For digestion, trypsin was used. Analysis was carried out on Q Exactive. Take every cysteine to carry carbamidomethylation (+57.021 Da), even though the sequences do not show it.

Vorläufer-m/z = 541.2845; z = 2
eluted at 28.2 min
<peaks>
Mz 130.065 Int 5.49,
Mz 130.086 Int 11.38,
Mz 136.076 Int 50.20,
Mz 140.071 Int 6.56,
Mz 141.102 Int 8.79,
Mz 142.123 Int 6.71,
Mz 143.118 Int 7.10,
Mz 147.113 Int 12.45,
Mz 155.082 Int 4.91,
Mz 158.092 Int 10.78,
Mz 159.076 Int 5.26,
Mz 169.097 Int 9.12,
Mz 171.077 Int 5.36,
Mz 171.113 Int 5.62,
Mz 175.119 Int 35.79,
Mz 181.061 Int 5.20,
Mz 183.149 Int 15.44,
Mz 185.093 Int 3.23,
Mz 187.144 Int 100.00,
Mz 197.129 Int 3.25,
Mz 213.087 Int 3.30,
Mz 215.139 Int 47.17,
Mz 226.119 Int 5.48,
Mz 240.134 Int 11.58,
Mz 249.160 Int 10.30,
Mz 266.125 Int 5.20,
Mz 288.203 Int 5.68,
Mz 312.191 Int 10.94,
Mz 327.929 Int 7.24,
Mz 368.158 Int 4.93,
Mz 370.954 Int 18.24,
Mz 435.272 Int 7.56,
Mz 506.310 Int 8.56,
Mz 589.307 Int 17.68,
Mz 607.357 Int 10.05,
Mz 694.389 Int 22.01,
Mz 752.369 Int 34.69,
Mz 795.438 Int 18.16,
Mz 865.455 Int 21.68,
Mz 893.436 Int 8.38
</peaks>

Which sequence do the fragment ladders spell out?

The neutral mass is 1080.554 Da for the 2+ precursor at m/z 541.2845.

Starting from water plus a proton (19.018), the y series reads from the C-terminus:
y1 175.119: +156.101 = R
y2 288.203: +113.084 = L/I
y3 435.272: +147.069 = F
y4 506.310: +71.038 = A
y5 607.357: +101.047 = T
y6 694.389: +87.032 = S
y7 795.438: +101.049 = T
From the final y ion to the whole peptide (MH+): 286.12 = a gap of unknown composition

What the steps support is (286.12 Da)TSTAFLR; they leave the rest open. L is written for L/I.

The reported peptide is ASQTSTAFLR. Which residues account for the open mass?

Gap 286.12 -> ASQ (286.128)
Whole peptide: calculated 1080.556 Da, measured 1080.554.

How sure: 99%
Interpreted peaks: y1-NH3 158.092, b2 159.076, y1 175.119, y2 288.203, y3 435.272, y4 506.310, y5 607.357, y6 694.389, y7 795.438